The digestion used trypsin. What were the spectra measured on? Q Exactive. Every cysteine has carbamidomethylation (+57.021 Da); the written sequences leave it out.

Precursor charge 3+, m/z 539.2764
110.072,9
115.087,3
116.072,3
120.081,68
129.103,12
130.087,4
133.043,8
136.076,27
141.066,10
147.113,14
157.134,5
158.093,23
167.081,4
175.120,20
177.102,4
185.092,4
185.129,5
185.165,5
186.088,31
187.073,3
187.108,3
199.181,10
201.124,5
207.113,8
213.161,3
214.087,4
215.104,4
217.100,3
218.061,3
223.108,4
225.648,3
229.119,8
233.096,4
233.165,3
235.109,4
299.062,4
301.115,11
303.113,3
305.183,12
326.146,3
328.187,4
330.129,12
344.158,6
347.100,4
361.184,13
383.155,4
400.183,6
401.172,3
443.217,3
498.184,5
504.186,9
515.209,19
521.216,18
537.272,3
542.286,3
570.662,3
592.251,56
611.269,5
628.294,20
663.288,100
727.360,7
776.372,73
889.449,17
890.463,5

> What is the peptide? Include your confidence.
NADVDIVIIAACGER
Match confidence: 0.99

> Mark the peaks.
133.043 [imm C(cam)]; 157.134 [int IA-CO]; 158.093 [a2]; 175.120 [y1]; 185.129 [int IA]; 185.165 [int IV-CO]; 186.088 [b2]; 187.073 [int AD]; 187.108 [int DV-CO]; 201.124 [int DI-CO]; 213.161 [int IV]; 215.104 [int DV]; 218.061 [int CG]; 229.119 [int DI]; 301.115 [b3]; 303.113 [int AAC]; 328.187 [int VDI]; 330.129 [int DVD]; 344.158 [y3-NH3]; 347.100 [int CGE]; 361.184 [y3]; 383.155 [b4-NH3]; 400.183 [b4]; 443.217 [int DVDI]; 498.184 [b5-NH3]; 504.186 [y4-NH3]; 515.209 [b5]; 521.216 [y4]; 592.251 [y5]; 611.269 [b6-NH3]; 628.294 [b6]; 663.288 [y6]; 727.360 [b7]; 776.372 [y7]; 889.449 [y8]

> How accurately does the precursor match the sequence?
The calculated m/z equals 539.2751; accordingly, the error equals +2.4 ppm.

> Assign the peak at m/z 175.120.
m/z: 175.120 | Ion: y1 | Description: the last residue (R), charge 1+

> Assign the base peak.
You are looking at y6 at m/z 663.288, which corresponds to the last 6 residues (AACGER), charge 1+.

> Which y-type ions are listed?
y1, y3, y4, y5, y6, y7 and y8.